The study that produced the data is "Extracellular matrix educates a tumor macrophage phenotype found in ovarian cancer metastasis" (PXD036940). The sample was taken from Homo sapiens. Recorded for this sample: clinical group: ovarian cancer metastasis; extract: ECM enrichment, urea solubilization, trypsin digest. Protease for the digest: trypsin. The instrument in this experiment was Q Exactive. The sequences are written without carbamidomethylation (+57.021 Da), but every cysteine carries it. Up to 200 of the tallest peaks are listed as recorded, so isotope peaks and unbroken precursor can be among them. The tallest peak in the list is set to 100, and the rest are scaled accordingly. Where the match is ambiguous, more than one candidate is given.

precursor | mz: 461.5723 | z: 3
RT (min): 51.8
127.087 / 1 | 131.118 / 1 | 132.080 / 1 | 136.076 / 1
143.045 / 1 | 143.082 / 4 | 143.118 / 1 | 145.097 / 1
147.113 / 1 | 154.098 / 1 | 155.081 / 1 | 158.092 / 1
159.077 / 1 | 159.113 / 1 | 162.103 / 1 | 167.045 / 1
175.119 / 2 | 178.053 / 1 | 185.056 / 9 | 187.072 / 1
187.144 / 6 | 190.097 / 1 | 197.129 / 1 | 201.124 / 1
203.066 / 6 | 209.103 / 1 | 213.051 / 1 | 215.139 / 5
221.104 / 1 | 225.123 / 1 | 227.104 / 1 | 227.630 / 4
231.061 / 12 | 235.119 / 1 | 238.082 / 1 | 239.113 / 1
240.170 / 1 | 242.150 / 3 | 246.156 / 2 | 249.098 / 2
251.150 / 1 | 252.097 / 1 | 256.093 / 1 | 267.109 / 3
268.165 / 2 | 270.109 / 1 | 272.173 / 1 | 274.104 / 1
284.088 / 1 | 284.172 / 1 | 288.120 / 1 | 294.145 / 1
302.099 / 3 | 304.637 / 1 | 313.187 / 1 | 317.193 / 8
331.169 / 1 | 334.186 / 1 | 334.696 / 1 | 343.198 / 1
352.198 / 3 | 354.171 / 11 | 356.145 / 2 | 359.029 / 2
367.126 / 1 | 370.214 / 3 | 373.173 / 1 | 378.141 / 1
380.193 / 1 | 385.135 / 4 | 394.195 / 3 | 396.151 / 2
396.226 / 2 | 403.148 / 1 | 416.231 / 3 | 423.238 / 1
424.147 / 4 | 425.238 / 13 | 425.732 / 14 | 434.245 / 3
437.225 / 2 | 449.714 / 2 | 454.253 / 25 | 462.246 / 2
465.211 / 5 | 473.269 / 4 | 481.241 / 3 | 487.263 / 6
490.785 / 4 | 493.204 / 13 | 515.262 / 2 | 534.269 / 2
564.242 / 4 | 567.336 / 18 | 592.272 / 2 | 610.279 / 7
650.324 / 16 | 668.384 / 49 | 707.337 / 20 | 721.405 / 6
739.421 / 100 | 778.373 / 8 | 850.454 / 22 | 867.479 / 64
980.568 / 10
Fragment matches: y7 at 739.421; y8 at 867.479; y6 at 668.384; y4 at 454.253; y8-NH3 at 850.454; y5 at 567.336; y8-NH3²⁺ at 425.732; y8-H2O²⁺ at 425.238; b2 at 231.061; y9 at 980.568; y3 at 317.193; a2 at 203.066; y7-H2O at 721.405; int TL-CO at 187.144; int TL at 215.139; y9²⁺ at 490.785; y4²⁺ at 227.630; b4-H2O at 385.135; int AA at 143.082; y8²⁺ at 434.245; y7²⁺ at 370.214; b3 at 302.099; int LQ at 242.150; int TLH at 352.198; y1 at 175.119; y4-NH3 at 437.225; y2 at 246.156; b4 at 403.148; int ATLH at 423.238; int TLH-H2O at 334.186; y6²⁺ at 334.696; y5²⁺ at 284.172; int TLQ at 343.198; int N(deam)A-CO at 159.077; int LQA at 313.187; int N(deam)AT-H2O at 270.109; a3 at 274.104; int TL-H2O at 197.129; b3-H2O at 284.088; int HA at 209.103; int LH at 251.150; int N(deam)AT at 288.120; y1-NH3 at 158.092; b2-H2O at 213.051; int N(deam)A at 187.072
Candidate: DN(deam)ATLQATLHAAR - 0.98
Monoisotopic mass: 1381.6950 Da | Bonds covered: 11 of 12 | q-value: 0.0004 | Protein's organism: Homo sapiens | Residues whose order the peaks leave open: D1-N2